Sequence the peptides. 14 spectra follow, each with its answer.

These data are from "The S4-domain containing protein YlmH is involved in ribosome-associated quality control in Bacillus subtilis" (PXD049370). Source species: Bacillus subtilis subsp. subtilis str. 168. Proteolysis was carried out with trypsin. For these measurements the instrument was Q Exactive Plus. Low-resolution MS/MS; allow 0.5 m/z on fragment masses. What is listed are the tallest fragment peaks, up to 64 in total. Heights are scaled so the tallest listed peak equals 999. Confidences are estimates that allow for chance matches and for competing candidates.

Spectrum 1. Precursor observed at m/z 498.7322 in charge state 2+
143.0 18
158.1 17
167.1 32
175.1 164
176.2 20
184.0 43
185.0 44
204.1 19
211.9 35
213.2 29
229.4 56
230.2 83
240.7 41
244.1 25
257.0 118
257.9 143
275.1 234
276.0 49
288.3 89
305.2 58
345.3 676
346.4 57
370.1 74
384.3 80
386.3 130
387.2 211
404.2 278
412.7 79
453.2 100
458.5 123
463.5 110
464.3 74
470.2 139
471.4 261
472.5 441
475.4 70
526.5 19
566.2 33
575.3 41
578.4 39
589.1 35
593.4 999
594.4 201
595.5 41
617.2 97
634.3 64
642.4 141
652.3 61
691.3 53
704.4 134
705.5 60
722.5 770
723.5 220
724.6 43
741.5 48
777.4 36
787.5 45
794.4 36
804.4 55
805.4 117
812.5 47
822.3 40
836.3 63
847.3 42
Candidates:
  C[Carbamidomethyl]NETFGLR | 0.99
Share of listed intensity explained: 59%
Cleavages seen: 5 of 7
Measured neutral mass: 995.450 Da
Assigned peaks:
| m/z | ion |
|---|---|
| 175.1 | y1 |
| 288.3 | y2 |
| 345.3 | y3 |
| 593.4 | y5 |
| 722.5 | y6 |
| 275.1 | b2 |
| 404.2 | b3 |
| 652.3 | b5 |
| 822.3 | b7 |
| 475.4 | y4-NH3 |
| 575.3 | y5-H2O |
| 704.4 | y6-H2O |
| 257.0 | b2-H2O |
| 387.2 | b3-NH3 |
| 634.3 | b5-H2O |
| 691.3 | b6-H2O |
| 804.4 | b7-H2O |
| 805.4 | b7-NH3 |
| 794.4 | a7 |
| 594.4 | y5+i |
| 723.5 | y6+i |

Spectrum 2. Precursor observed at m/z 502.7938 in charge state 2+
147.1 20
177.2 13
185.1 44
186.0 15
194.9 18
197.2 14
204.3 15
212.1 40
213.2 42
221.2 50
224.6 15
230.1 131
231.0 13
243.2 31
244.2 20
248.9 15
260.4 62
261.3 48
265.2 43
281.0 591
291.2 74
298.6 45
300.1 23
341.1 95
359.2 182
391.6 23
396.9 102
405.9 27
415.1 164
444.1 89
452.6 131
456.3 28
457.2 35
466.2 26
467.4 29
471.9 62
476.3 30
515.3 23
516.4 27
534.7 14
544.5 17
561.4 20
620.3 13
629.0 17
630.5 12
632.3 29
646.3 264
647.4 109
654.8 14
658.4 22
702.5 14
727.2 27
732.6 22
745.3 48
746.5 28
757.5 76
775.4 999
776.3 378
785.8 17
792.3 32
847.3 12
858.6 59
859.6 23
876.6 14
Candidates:
  TKEMAAILK | 0.99
Share of listed intensity explained: 71%
Cleavages seen: 8 of 8
Measured neutral mass: 1003.573 Da
Assigned peaks:
| m/z | ion |
|---|---|
| 444.1 | y4 |
| 515.3 | y5 |
| 646.3 | y6 |
| 775.4 | y7 |
| 452.6 | y8^2 |
| 230.1 | b2 |
| 359.2 | b3 |
| 281.0 | b5^2 |
| 632.3 | b6 |
| 745.3 | b7 |
| 858.6 | b8 |
| 243.2 | y2-NH3 |
| 757.5 | y7-H2O |
| 212.1 | b2-H2O |
| 213.2 | b2-NH3 |
| 341.1 | b3-H2O |
| 727.2 | b7-H2O |
| 647.4 | y6+i |
| 776.3 | y7+i |
| 859.6 | b8+i |

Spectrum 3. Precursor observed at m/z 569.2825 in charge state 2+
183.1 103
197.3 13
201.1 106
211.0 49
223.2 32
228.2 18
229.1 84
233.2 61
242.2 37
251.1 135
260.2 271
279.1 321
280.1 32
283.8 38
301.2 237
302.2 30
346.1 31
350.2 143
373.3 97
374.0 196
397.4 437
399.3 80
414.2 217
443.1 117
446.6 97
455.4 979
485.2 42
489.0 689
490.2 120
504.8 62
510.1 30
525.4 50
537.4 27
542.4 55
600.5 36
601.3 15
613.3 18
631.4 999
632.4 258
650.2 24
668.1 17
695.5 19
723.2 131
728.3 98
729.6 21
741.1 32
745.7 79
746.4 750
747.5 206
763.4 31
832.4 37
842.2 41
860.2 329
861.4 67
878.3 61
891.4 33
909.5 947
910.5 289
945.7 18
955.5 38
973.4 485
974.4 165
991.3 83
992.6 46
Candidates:
  EVYDAYHIK | 0.99
Share of listed intensity explained: 55%
Cleavages seen: 6 of 8
Measured neutral mass: 1136.550 Da
Assigned peaks:
| m/z | ion |
|---|---|
| 260.2 | y2 |
| 397.4 | y3 |
| 631.4 | y5 |
| 746.4 | y6 |
| 374.0 | y6^2 |
| 909.5 | y7 |
| 455.4 | y7^2 |
| 504.8 | y8^2 |
| 229.1 | b2 |
| 878.3 | b7 |
| 242.2 | y2-H2O |
| 542.4 | y4-H2O |
| 201.1 | a2 |
| 632.4 | y5+i |
| 747.5 | y6+i |
| 910.5 | y7+i |

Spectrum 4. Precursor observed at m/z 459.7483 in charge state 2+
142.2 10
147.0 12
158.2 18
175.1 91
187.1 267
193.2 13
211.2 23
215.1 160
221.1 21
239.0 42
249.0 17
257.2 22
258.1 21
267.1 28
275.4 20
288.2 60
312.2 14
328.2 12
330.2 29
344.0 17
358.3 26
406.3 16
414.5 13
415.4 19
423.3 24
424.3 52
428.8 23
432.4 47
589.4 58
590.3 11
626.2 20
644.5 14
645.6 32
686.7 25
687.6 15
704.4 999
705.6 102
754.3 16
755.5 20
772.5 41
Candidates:
  TIDQSVQK | 0.95
Share of listed intensity explained: 70%
Cleavages seen: 4 of 7
Measured neutral mass: 917.482 Da
Assigned peaks:
| m/z | ion |
|---|---|
| 275.4 | y2 |
| 589.4 | y5 |
| 704.4 | y6 |
| 215.1 | b2 |
| 330.2 | b3 |
| 772.5 | b7 |
| 257.2 | y2-H2O |
| 755.5 | b7-NH3 |
| 187.1 | a2 |
| 590.3 | y5+i |
| 705.6 | y6+i |

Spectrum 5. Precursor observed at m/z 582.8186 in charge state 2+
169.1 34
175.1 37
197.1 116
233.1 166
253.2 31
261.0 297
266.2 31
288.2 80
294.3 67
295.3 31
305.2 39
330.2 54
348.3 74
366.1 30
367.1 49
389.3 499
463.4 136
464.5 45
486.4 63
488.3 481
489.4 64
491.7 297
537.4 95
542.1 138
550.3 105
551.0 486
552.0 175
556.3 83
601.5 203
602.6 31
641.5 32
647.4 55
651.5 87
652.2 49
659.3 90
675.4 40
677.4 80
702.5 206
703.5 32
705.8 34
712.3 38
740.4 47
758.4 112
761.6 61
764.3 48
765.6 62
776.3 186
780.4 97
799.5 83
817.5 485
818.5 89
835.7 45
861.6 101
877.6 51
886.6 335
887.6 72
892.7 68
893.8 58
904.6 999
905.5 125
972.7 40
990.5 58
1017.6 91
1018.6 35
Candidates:
  M[Oxidation]LSDTIVTIR | 0.99
Share of listed intensity explained: 62%
Cleavages seen: 9 of 9
Measured neutral mass: 1163.623 Da
Assigned peaks:
| m/z | ion |
|---|---|
| 175.1 | y1 |
| 288.2 | y2 |
| 389.3 | y3 |
| 488.3 | y4 |
| 601.5 | y5 |
| 702.5 | y6 |
| 817.5 | y7 |
| 904.6 | y8 |
| 1017.6 | y9 |
| 348.3 | b3 |
| 463.4 | b4 |
| 677.4 | b6 |
| 776.3 | b7 |
| 877.6 | b8 |
| 990.5 | b9 |
| 799.5 | y7-H2O |
| 886.6 | y8-H2O |
| 330.2 | b3-H2O |
| 659.3 | b6-H2O |
| 758.4 | b7-H2O |
| 972.7 | b9-H2O |
| 233.1 | a2 |
| 464.5 | b4+i |
| 489.4 | y4+i |
| 602.6 | y5+i |
| 703.5 | y6+i |
| 818.5 | y7+i |
| 887.6 | y8-H2O+i |
| 905.5 | y8+i |
| 1018.6 | y9+i |

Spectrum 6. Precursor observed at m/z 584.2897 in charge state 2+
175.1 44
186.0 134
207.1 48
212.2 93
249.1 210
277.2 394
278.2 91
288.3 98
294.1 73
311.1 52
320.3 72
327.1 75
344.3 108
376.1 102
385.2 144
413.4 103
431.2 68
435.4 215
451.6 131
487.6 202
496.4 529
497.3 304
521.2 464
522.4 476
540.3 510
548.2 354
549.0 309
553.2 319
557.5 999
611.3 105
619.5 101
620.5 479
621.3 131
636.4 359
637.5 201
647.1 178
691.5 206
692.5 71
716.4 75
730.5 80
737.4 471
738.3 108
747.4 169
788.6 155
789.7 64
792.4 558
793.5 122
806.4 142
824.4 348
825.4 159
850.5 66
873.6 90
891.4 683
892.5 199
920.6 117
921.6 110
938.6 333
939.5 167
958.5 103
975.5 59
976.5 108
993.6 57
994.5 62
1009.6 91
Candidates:
  GTANSTNSFLR | 0.99
Share of listed intensity explained: 27%
Cleavages seen: 9 of 10
Measured neutral mass: 1166.565 Da
Assigned peaks:
| m/z | ion |
|---|---|
| 175.1 | y1 |
| 288.3 | y2 |
| 435.4 | y3 |
| 522.4 | y4 |
| 636.4 | y5 |
| 737.4 | y6 |
| 824.4 | y7 |
| 938.6 | y8 |
| 1009.6 | y9 |
| 344.3 | b4 |
| 431.2 | b5 |
| 993.6 | b10 |
| 920.6 | y8-H2O |
| 212.2 | b3-H2O |
| 327.1 | b4-NH3 |
| 716.4 | b8-NH3 |
| 975.5 | b10-H2O |
| 976.5 | b10-NH3 |
| 738.3 | y6+i |
| 825.4 | y7+i |
| 939.5 | y8+i |

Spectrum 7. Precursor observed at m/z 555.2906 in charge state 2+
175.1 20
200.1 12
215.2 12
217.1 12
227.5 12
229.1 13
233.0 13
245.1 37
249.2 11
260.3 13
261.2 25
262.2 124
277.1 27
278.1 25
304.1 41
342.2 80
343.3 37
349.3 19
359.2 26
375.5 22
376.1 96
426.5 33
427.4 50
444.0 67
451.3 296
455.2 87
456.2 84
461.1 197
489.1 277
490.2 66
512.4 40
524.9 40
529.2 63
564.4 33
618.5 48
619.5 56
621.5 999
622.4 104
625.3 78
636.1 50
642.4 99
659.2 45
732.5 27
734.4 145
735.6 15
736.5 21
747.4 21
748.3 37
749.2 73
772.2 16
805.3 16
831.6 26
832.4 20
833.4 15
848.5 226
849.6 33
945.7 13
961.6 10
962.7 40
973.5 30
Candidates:
  FNNIGIFER | 0.99
Share of listed intensity explained: 65%
Cleavages seen: 8 of 8
Measured neutral mass: 1108.567 Da
Assigned peaks:
| m/z | ion |
|---|---|
| 175.1 | y1 |
| 304.1 | y2 |
| 451.3 | y3 |
| 564.4 | y4 |
| 621.5 | y5 |
| 734.4 | y6 |
| 848.5 | y7 |
| 962.7 | y8 |
| 262.2 | b2 |
| 376.1 | b3 |
| 489.1 | b4 |
| 659.2 | b6 |
| 831.6 | y7-NH3 |
| 245.1 | b2-NH3 |
| 359.2 | b3-NH3 |
| 529.2 | b5-NH3 |
| 642.4 | b6-NH3 |
| 490.2 | b4+i |
| 622.4 | y5+i |
| 849.6 | y7+i |

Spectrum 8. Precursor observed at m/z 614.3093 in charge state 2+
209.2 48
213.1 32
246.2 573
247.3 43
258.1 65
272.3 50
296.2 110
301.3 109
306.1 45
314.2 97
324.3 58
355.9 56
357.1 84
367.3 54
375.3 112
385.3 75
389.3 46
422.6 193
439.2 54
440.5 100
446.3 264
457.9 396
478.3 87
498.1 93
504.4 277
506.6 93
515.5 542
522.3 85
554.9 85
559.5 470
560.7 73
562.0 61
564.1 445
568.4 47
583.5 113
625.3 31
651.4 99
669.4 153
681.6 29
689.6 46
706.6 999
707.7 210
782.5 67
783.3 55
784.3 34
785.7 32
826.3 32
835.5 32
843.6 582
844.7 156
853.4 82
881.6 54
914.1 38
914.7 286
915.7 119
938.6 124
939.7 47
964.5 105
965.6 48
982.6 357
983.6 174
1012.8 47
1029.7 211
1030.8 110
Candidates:
  TPDAHFLAEAR | 0.99
Share of listed intensity explained: 80%
Cleavages seen: 9 of 10
Measured neutral mass: 1226.604 Da
Assigned peaks:
| m/z | ion |
|---|---|
| 246.2 | y2 |
| 375.3 | y3 |
| 446.3 | y4 |
| 559.5 | y5 |
| 706.6 | y6 |
| 843.6 | y7 |
| 422.6 | y7^2 |
| 914.7 | y8 |
| 457.9 | y8^2 |
| 1029.7 | y9 |
| 515.5 | y9^2 |
| 564.1 | y10^2 |
| 314.2 | b3 |
| 385.3 | b4 |
| 522.3 | b5 |
| 669.4 | b6 |
| 782.5 | b7 |
| 853.4 | b8 |
| 982.6 | b9 |
| 296.2 | b3-H2O |
| 367.3 | b4-H2O |
| 504.4 | b5-H2O |
| 651.4 | b6-H2O |
| 835.5 | b8-H2O |
| 964.5 | b9-H2O |
| 560.7 | y5+i |
| 707.7 | y6+i |
| 844.7 | y7+i |
| 915.7 | y8+i |
| 965.6 | b9-H2O+i |
| 983.6 | b9+i |
| 1030.8 | y9+i |

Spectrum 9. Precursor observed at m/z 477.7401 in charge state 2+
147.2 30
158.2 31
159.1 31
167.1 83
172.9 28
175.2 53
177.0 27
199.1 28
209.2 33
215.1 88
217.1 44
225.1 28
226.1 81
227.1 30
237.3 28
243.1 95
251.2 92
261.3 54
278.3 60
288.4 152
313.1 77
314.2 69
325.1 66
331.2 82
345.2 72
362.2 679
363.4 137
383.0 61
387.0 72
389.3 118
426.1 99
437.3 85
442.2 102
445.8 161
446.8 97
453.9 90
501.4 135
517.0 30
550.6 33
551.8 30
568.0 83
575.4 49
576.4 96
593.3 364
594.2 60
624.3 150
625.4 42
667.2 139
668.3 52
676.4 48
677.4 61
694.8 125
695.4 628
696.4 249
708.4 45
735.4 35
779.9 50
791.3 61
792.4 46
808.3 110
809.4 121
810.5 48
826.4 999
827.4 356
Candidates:
  KMAFDTNK | 0.99
Share of listed intensity explained: 61%
Cleavages seen: 6 of 7
Measured neutral mass: 953.466 Da
Assigned peaks:
| m/z | ion |
|---|---|
| 147.2 | y1 |
| 261.3 | y2 |
| 362.2 | y3 |
| 624.3 | y5 |
| 695.4 | y6 |
| 826.4 | y7 |
| 331.2 | b3 |
| 593.3 | b5 |
| 808.3 | b7 |
| 345.2 | y3-NH3 |
| 809.4 | y7-NH3 |
| 313.1 | b3-H2O |
| 575.4 | b5-H2O |
| 676.4 | b6-H2O |
| 791.3 | b7-NH3 |
| 243.1 | b2-NH3 or y2-H2O |
| 363.4 | y3+i |
| 594.2 | b5+i |
| 625.4 | y5+i |
| 696.4 | y6+i |
| 810.5 | y7-NH3+i |
| 827.4 | y7+i |

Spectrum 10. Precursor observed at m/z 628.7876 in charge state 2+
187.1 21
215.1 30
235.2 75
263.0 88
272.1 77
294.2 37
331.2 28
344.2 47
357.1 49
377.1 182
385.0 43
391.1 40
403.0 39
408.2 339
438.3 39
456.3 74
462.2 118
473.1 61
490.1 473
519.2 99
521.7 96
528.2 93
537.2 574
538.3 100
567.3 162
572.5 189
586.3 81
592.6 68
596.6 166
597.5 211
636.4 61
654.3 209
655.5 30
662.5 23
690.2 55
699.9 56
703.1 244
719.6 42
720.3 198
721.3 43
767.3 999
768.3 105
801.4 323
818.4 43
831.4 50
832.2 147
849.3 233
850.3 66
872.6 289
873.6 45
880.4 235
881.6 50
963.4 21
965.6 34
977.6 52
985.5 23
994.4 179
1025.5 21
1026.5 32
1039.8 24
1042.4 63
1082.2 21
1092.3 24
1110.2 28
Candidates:
  DFNLMVENM[Oxidation]K | 0.99
Share of listed intensity explained: 56%
Cleavages seen: 7 of 9
Measured neutral mass: 1255.561 Da
Assigned peaks:
| m/z | ion |
|---|---|
| 294.2 | y2 |
| 408.2 | y3 |
| 537.2 | y4 |
| 636.4 | y5 |
| 767.3 | y6 |
| 880.4 | y7 |
| 994.4 | y8 |
| 263.0 | b2 |
| 377.1 | b3 |
| 490.1 | b4 |
| 720.3 | b6 |
| 849.3 | b7 |
| 963.4 | b8 |
| 391.1 | y3-NH3 |
| 519.2 | y4-H2O |
| 473.1 | b4-NH3 |
| 831.4 | b7-H2O |
| 235.2 | a2 |
| 462.2 | a4 |
| 538.3 | y4+i |
| 721.3 | b6+i |
| 768.3 | y6+i |
| 850.3 | b7+i |

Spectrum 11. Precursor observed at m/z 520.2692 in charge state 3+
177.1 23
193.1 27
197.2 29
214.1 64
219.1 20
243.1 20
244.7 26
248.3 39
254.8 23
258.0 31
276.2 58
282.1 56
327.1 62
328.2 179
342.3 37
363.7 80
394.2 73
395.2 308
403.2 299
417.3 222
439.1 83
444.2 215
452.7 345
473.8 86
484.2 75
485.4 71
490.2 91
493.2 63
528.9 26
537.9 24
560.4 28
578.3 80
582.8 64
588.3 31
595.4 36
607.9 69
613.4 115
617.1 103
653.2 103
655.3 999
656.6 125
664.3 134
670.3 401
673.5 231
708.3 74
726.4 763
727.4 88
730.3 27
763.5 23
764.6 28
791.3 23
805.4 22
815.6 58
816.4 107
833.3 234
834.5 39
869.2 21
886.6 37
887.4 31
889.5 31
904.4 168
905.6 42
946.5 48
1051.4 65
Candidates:
  VNIGTQGYAFIM[Oxidation]TK | 0.99
Share of listed intensity explained: 75%
Cleavages seen: 12 of 13
Measured neutral mass: 1557.786 Da
Assigned peaks:
| m/z | ion |
|---|---|
| 248.3 | y2 |
| 395.2 | y3 |
| 655.3 | y5 |
| 328.2 | y5^2 |
| 726.4 | y6 |
| 363.7 | y6^2 |
| 889.5 | y7 |
| 946.5 | y8 |
| 473.8 | y8^2 |
| 537.9 | y9^2 |
| 588.3 | y10^2 |
| 617.1 | y11^2 |
| 673.5 | y12^2 |
| 730.3 | y13^2 |
| 214.1 | b2 |
| 327.1 | b3 |
| 613.4 | b6 |
| 670.3 | b7 |
| 833.3 | b8 |
| 417.3 | b8^2 |
| 904.4 | b9 |
| 452.7 | b9^2 |
| 1051.4 | b10 |
| 582.8 | b11^2 |
| 490.2 | y4-H2O |
| 708.3 | y6-H2O |
| 595.4 | b6-H2O |
| 816.4 | b8-NH3 |
| 444.2 | b9-H2O^2 or b9-NH3^2 |
| 727.4 | y6+i |
| 834.5 | b8+i |
| 905.6 | b9+i |

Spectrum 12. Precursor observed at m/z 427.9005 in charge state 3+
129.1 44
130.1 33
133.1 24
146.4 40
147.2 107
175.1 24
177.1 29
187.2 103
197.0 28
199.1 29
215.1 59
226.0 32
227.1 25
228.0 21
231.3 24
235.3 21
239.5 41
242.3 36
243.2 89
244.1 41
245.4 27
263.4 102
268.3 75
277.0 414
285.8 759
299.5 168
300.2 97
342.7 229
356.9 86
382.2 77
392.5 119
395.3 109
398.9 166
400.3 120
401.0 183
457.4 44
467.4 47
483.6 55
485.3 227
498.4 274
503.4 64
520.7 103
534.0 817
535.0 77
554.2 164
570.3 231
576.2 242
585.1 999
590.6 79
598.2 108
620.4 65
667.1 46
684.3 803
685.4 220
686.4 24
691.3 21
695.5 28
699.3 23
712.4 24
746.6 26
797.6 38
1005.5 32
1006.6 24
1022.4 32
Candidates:
  IKNEINM[Oxidation]YIK | 0.99
Share of listed intensity explained: 48%
Cleavages seen: 6 of 9
Measured neutral mass: 1280.680 Da
Assigned peaks:
| m/z | ion |
|---|---|
| 147.2 | y1 |
| 570.3 | y4 |
| 285.8 | y4^2 |
| 684.3 | y5 |
| 342.7 | y5^2 |
| 520.7 | y8^2 |
| 585.1 | y9^2 |
| 485.3 | b4 |
| 299.5 | b5^2 |
| 712.4 | b6 |
| 356.9 | b6^2 |
| 129.1 | y1-H2O |
| 243.2 | y2-NH3 or b4^2 |
| 685.4 | y5+i |

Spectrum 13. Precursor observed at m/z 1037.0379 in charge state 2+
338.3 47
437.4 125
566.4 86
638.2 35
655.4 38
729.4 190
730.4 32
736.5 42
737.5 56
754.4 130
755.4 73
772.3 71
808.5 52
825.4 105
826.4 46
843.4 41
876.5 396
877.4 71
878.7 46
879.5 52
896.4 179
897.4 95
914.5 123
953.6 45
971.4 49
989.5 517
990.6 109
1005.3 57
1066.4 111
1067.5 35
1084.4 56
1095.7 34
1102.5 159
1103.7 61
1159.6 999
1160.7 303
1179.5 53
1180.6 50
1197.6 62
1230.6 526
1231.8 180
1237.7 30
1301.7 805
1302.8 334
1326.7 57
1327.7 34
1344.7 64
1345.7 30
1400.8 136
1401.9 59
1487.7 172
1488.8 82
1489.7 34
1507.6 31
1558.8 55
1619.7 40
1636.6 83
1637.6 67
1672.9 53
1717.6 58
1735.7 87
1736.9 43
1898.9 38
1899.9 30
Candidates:
  VTSLNASVAAGLLM[Oxidation]YEVYR | 0.99
Share of listed intensity explained: 84%
Cleavages seen: 15 of 18
Measured neutral mass: 2072.061 Da
Assigned peaks:
| m/z | ion |
|---|---|
| 338.3 | y2 |
| 437.4 | y3 |
| 566.4 | y4 |
| 729.4 | y5 |
| 876.5 | y6 |
| 989.5 | y7 |
| 1102.5 | y8 |
| 1159.6 | y9 |
| 1230.6 | y10 |
| 1301.7 | y11 |
| 1400.8 | y12 |
| 1487.7 | y13 |
| 1558.8 | y14 |
| 1672.9 | y15 |
| 772.3 | b8 |
| 843.4 | b9 |
| 914.5 | b10 |
| 1197.6 | b13 |
| 1344.7 | b14 |
| 1735.7 | b17 |
| 1898.9 | b18 |
| 655.4 | b7-H2O |
| 754.4 | b8-H2O |
| 825.4 | b9-H2O |
| 896.4 | b10-H2O |
| 953.6 | b11-H2O |
| 1179.5 | b13-H2O |
| 1326.7 | b14-H2O |
| 730.4 | y5+i |
| 877.4 | y6+i |
| 897.4 | b10-H2O+i |
| 990.6 | y7+i |
| 1160.7 | y9+i |
| 1231.8 | y10+i |
| 1302.8 | y11+i |
| 1345.7 | b14+i |
| 1401.9 | y12+i |
| 1488.8 | y13+i |
| 1899.9 | b18+i |

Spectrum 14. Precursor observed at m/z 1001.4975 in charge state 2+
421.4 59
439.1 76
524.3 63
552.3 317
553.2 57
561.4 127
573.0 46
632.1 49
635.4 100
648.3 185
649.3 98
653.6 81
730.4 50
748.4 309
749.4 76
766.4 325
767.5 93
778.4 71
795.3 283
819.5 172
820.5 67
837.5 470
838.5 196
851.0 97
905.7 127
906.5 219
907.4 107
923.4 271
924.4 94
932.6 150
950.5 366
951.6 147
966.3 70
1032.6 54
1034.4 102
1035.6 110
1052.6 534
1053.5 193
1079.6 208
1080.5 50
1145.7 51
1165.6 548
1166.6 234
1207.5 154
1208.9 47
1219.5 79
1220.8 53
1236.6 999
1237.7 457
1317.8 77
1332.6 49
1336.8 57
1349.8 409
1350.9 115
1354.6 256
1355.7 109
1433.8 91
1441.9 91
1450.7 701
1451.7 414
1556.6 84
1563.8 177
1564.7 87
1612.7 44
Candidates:
  ATEHITLAIEQFSNGNEK | 0.99
Share of listed intensity explained: 90%
Cleavages seen: 13 of 17
Measured neutral mass: 2000.980 Da
Assigned peaks:
| m/z | ion |
|---|---|
| 561.4 | y5 |
| 648.3 | y6 |
| 795.3 | y7 |
| 923.4 | y8 |
| 1052.6 | y9 |
| 1165.6 | y10 |
| 1236.6 | y11 |
| 1349.8 | y12 |
| 1450.7 | y13 |
| 1563.8 | y14 |
| 851.0 | y15^2 |
| 966.3 | y17^2 |
| 439.1 | b4 |
| 552.3 | b5 |
| 766.4 | b7 |
| 837.5 | b8 |
| 950.5 | b9 |
| 1079.6 | b10 |
| 1207.5 | b11 |
| 1354.6 | b12 |
| 1612.7 | b15 |
| 1034.4 | y9-H2O |
| 1219.5 | y11-NH3 |
| 1332.6 | y12-NH3 |
| 421.4 | b4-H2O |
| 635.4 | b6-H2O |
| 748.4 | b7-H2O |
| 819.5 | b8-H2O |
| 932.6 | b9-H2O |
| 1336.8 | b12-H2O |
| 524.3 | a5 |
| 906.5 | y16-H2O^2 or y8-NH3 |
| 553.2 | b5+i |
| 649.3 | y6+i |
| 749.4 | b7-H2O+i |
| 767.5 | b7+i |
| 820.5 | b8-H2O+i |
| 838.5 | b8+i |
| 924.4 | y8+i |
| 951.6 | b9+i |
| 1053.5 | y9+i |
| 1080.5 | b10+i |
| 1166.6 | y10+i |
| 1237.7 | y11+i |
| 1350.9 | y12+i |
| 1355.7 | b12+i |
| 1451.7 | y13+i |
| 1564.7 | y14+i |